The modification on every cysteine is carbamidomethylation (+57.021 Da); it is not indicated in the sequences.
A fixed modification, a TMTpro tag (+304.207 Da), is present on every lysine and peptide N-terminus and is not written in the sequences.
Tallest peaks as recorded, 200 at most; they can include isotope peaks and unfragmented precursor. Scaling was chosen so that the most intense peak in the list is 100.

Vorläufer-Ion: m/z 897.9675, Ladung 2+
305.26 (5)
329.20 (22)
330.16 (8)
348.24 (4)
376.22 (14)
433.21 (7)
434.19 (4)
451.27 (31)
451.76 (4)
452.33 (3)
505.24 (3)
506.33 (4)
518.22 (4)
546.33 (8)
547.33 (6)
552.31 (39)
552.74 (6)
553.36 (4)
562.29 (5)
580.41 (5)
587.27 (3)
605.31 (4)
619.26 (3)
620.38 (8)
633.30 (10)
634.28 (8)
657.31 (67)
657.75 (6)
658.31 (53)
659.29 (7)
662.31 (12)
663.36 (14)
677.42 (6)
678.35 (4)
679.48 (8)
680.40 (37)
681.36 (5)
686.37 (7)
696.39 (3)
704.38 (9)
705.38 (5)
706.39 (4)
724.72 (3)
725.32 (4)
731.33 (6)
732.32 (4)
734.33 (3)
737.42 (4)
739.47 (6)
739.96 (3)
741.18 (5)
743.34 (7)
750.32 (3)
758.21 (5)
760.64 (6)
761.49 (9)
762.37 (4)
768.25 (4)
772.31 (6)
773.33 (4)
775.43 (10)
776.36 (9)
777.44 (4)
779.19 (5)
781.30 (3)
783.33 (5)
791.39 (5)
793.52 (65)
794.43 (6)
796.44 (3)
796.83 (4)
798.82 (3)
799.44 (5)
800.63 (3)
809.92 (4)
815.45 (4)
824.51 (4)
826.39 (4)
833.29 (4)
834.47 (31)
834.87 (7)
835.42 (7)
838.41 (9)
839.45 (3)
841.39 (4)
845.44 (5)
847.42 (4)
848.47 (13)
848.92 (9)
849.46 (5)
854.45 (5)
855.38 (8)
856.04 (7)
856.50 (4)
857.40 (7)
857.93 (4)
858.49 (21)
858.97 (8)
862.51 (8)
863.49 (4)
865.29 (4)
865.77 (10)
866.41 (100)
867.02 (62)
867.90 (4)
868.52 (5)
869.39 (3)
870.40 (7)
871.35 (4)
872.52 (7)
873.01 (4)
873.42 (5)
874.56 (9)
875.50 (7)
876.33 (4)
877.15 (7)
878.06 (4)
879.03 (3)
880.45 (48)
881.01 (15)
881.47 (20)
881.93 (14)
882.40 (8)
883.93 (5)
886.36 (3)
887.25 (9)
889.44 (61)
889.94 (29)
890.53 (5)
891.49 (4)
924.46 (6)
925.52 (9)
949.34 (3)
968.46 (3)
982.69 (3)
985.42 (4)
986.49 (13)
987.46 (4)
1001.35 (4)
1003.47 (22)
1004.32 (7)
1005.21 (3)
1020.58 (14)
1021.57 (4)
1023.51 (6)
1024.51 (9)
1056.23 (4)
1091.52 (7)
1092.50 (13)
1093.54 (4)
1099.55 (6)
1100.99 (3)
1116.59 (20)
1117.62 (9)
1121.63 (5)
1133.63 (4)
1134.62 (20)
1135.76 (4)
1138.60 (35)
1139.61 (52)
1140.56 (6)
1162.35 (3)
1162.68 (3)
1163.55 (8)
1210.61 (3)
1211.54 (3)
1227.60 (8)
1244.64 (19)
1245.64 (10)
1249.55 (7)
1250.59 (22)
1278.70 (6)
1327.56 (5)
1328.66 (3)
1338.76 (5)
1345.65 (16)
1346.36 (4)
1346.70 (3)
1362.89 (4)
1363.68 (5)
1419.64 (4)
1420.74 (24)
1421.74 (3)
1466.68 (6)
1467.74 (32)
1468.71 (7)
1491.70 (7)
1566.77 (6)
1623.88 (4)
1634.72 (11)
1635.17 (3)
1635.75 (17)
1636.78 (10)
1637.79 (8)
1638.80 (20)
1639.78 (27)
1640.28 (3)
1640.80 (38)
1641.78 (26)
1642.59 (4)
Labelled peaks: 329.20 y3, 348.24 a1, 376.22 b1, 433.21 b2, 546.33 b3, 633.30 b4, 657.31 y7, 686.37 b5-H2O, 704.38 b5, 743.34 b6-H2O, 761.49 b6, 762.37 b6 M+1, 772.31 y8, 773.33 y8 M+1, 889.44 precursor-H2O²⁺, 924.46 b7, 1023.51 b8, 1091.52 y11, 1138.60 b9, 1345.65 y14-NH3, 1419.64 y15, 1466.68 b13
Peptide call: AGLSAGYVDAGAEPGR
Confidence: probable
Alternative assignments: none
Modifications: only the fixed ones; Precursor mass error: -1.6 ppm; Bonds covered: 10 of 15; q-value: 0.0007; From protein: Lysophospholipid acyltransferase LPCAT4 (LPCAT4, Q643R3); Position in protein: 336-351; Measured neutral mass: 1793.920 Da; Stretches of unproven order: A10-E13, P14-R16

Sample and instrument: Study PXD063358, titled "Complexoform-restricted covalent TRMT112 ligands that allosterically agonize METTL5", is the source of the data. Species sampled: Homo sapiens. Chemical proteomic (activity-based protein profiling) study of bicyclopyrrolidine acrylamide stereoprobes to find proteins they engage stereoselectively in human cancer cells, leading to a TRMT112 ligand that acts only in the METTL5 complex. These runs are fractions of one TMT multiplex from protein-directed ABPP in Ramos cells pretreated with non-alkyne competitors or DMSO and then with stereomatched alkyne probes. Sample details: strain: Ramos; material: cells; extract: streptavidin enrichment of probe-labelled proteins (protein-directed ABPP); method: TMT multiplex, MS3, Orbitrap; multiplexed conditions: DMSO or competitors FWG-1A, FWG-1B, FWG-2A, FWG-2B (50 µM, 3 h) followed by alkyne probes FWG-3A, FWG-3B, FWG-4A, FWG-4B (10 µM, 1 h); fraction: 06. enzyme=trypsin. Fragmentation | CID. The fragment scans are low resolution (about ±0.5 m/z).